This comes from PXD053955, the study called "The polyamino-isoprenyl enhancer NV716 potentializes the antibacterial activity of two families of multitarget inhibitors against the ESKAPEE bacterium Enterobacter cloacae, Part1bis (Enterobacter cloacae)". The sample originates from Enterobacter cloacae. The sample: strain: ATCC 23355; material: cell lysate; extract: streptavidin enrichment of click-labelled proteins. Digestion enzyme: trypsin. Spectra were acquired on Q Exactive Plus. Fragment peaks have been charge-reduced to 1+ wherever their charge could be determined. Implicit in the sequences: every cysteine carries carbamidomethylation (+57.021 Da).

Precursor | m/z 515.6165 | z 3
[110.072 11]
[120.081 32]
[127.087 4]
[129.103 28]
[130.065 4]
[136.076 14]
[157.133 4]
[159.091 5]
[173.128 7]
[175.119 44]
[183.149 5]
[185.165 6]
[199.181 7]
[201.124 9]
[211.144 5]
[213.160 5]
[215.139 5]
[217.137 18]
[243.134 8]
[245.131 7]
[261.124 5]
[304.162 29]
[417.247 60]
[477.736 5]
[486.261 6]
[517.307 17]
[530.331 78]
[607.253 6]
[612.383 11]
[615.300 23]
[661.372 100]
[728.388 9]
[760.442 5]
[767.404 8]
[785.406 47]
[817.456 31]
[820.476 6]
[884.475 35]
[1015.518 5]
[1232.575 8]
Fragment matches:
  175.119 y1
  215.139 internal LE-CO
  217.137 internal ML-CO
  243.134 internal LE
  245.131 internal ML
  304.162 y2
  417.247 y3
  486.261 b4
  530.331 y4
  615.300 b5
  661.372 y5
  728.388 b6
  760.442 y6
  785.406 b7
  817.456 y7
  884.475 b8
  1015.518 b9
Call: KLEDELGVMLLER
P(correct): 99%
PTMs: none; Elemental formula: C67H117N17O22S; Theoretical neutral mass: 1543.8280 Da; Error: -0.2 ppm; Matched intensity: 70%; Backbone bonds with an ion: 9 of 12; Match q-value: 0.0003; Measured neutral mass: 1543.828 Da; Stretches of unproven order: K1-D4